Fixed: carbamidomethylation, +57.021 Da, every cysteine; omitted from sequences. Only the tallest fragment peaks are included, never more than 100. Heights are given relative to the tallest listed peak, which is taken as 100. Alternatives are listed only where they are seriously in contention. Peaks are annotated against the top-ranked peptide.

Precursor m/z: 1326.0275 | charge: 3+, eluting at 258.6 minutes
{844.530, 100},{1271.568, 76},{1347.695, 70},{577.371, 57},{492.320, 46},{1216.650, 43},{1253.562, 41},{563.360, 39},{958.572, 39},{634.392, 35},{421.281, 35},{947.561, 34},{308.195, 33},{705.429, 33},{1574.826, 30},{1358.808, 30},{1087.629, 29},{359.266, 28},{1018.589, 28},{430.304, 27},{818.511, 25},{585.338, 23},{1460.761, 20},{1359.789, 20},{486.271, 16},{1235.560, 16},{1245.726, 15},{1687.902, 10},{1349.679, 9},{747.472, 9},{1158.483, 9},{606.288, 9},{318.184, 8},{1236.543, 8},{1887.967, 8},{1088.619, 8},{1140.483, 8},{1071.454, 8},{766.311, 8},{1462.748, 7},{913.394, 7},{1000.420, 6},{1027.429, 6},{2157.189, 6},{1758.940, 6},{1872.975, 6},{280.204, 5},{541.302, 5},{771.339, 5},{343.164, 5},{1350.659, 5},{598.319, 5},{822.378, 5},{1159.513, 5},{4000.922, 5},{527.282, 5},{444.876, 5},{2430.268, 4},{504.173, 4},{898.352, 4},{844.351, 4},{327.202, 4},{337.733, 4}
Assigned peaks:
359.27 y3
430.30 y4
577.37 y5
747.47 y7
844.53 y8
958.57 y9
1087.63 y10
1216.65 y11
1347.70 y12
1460.76 y13
1574.83 y14
1687.90 y15
1758.94 y16
1887.97 y17
606.29 b6
766.31 b7
913.39 b8
1000.42 b9
1071.45 b10
1158.48 b11
1271.57 b12
1140.48 b11-H2O
1253.56 b12-H2O
308.20 internal-LPP
327.20 internal-LAAA
421.28 internal-LPPL
486.27 internal-PGIFA
492.32 internal-PPLLA
504.17 internal-MEEN
585.34 internal-PGIFAV
Peptide candidates:
#1 LSGQGYCFSASLPPLLAAAAIEALNIMEENPGIFAVLK | 99%
Modified residues: only the fixed ones; Formula: C181H287N43O53S2; Precursor error: +2.0 ppm; Intensity explained: 67%; Protein: Serine palmitoyltransferase 1 (SPTLC1, O15269); Position in protein: 330-367; Precursor neutral mass: 3975.061 Da; Residues whose order the peaks leave open: L1-Y6, P13-I21, G32-I33, V36-K38

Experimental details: Material from Homo sapiens was analysed. Protease: trypsin. Ions fragmented via HCD.